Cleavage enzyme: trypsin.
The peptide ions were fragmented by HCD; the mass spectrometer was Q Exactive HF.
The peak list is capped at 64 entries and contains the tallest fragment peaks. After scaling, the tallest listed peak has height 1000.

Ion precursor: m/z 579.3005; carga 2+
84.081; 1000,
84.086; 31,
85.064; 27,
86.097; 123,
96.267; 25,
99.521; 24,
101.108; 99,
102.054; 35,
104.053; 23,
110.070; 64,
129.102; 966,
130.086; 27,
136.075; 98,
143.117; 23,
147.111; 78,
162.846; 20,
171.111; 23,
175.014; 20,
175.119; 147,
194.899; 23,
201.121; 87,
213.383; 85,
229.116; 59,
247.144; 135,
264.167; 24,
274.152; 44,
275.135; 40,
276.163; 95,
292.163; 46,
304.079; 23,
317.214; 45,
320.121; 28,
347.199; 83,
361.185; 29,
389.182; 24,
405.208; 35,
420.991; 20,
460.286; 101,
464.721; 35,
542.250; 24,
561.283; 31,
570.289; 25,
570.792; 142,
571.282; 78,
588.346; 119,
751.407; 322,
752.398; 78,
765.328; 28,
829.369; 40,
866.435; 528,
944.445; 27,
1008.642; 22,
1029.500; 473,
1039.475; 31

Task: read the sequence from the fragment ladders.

Precursor: m/z 579.3005; charge: 2+; neutral mass: 1156.586 Da.

Reading the y ions from the C-terminus, with water plus a proton (19.018) as the start:
y1 175.119: +156.101 = R
y2 276.163: +101.044 = T
y3 347.199: +71.036 = A
y4 460.286: +113.087 = L/I
y5 588.346: +128.060 = Q
y6 751.407: +163.061 = Y
y7 866.435: +115.028 = D
y8 1029.500: +163.065 = Y
From the last y ion to the whole peptide (MH+): 128.09 = K

Peptide matched to the spectrum: KYDYQIATR, computed mass 1156.588 Da. The mass differences alone cannot distinguish L from I.

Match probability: 0.99
Fragment assignments: 175.119: y1; 276.163: y2; 347.199: y3; 460.286: y4; 588.346: y5; 751.407: y6; 866.435: y7; 1029.500: y8; 292.163: b2; 274.152: b2-18; 275.135: b2-17; 389.182: b3-18; 101.108: a1; 264.167: a2; 570.289: prec-18^2+; 570.792: prec-17^2+; 84.081: Imm-K-17; 86.097: Imm-L/I; 136.075: Imm-Y